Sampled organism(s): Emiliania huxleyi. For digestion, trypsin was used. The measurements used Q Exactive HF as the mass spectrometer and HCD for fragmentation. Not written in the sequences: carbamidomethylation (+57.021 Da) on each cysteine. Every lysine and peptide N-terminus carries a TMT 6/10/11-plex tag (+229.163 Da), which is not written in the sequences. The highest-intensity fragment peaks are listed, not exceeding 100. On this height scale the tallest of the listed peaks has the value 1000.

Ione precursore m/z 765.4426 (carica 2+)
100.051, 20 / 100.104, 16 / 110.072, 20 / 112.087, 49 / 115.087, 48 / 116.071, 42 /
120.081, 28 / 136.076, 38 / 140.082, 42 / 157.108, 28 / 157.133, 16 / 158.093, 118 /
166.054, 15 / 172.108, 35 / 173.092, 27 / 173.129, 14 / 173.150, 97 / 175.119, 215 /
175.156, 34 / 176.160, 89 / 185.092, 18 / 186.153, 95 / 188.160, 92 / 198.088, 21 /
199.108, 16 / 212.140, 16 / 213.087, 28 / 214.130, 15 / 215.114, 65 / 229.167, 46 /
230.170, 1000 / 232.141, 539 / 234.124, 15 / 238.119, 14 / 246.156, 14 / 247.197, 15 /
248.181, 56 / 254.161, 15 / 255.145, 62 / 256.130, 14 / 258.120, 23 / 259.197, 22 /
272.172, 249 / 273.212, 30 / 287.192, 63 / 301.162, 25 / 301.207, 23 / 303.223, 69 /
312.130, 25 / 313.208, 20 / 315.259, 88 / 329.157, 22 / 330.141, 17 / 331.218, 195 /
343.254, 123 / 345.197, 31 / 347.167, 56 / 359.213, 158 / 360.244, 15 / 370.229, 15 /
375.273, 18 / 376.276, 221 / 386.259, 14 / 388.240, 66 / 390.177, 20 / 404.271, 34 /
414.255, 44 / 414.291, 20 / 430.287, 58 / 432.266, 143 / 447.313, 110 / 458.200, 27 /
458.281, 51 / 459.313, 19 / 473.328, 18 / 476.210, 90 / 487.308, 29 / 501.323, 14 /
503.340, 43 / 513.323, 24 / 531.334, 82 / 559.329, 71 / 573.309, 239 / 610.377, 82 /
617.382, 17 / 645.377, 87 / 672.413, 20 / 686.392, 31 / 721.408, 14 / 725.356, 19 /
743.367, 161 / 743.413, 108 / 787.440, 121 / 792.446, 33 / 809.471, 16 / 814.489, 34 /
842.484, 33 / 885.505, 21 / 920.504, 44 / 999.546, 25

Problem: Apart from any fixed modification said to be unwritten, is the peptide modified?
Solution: No, nothing to report.

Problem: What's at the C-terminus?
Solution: Lysine [K].

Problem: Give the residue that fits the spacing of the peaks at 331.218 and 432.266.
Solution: Gap: 101.048 | Match: threonine (T) | Residue mass: 101.048

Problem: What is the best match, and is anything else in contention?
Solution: TTVNFQYAK (0.99)

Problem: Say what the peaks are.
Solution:
- y1, 376.276
- y2, 447.313
- y3, 610.377
- y5, 885.505
- y6, 999.546
- b1, 331.218
- b2, 432.266
- b3, 531.334
- b4, 645.377
- b5, 792.446
- b6, 920.504
- y2-NH3, 430.287
- y4-NH3, 721.408
- b2-H2O, 414.255
- b3-H2O, 513.323
- a1, 303.223
- a2, 404.271
- a3, 503.340
- a4, 617.382
- NFQ internal, 390.177
- imm F, 120.081
- imm Y, 136.076
- intact tag, 230.170